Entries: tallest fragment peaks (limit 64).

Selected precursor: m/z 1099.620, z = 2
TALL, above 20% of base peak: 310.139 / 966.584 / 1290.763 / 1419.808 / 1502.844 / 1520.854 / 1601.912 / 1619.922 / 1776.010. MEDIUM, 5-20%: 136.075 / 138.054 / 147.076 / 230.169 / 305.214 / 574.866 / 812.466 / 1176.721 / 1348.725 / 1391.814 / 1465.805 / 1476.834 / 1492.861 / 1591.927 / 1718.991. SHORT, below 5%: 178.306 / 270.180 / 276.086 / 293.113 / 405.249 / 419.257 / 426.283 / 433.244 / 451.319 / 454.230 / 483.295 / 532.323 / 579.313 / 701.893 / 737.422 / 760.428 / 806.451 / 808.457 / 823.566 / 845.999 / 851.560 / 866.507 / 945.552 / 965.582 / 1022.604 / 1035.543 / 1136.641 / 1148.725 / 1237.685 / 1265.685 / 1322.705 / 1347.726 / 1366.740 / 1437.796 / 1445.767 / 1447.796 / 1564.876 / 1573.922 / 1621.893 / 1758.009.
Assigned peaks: imm. Y = 136.075 | y1+ = 147.076 | int. VGL = 270.180 | y2-NH3+ = 293.113 | intact tag = 305.214 | y2+ = 310.139 | b1+ = 419.257 | int. VGLY = 433.244 | int. PLNE = 454.230 | y5+ = 579.313 | b7-NH3++ = 701.893 | a2+ = 823.566 | b2+ = 851.560 | b3+ = 966.584 | a5+ = 1148.725 | b5+ = 1176.721 | b6+ = 1290.763 | a7+ = 1391.814 | b7+ = 1419.808 | a8+ = 1492.861 | b8-H2O+ = 1502.844 | b8+ = 1520.854 | a9+ = 1591.927 | b9-H2O+ = 1601.912 | b9+ = 1619.922 | b10+ = 1718.991 | b11-H2O+ = 1758.009 | b11+ = 1776.010
Likeliest peptide: (+304.21)-NK(+304.21)DPLNETVVGLYQ
Estimated confidence: near certain
Modified residues: a TMTpro tag on the N-terminus and a TMTpro tag on K2; Calculated monoisotopic mass: 2197.2240 Da; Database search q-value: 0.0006; Neutral mass: 2197.225 Da; Termini: one end was not made by the enzyme; Stretches of unproven order: P4-L5

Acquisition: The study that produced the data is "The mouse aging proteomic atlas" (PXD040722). The sample was prepared from Mus musculus. The digesting enzyme was trypsin. The peptides were measured on Orbitrap Fusion Lumos.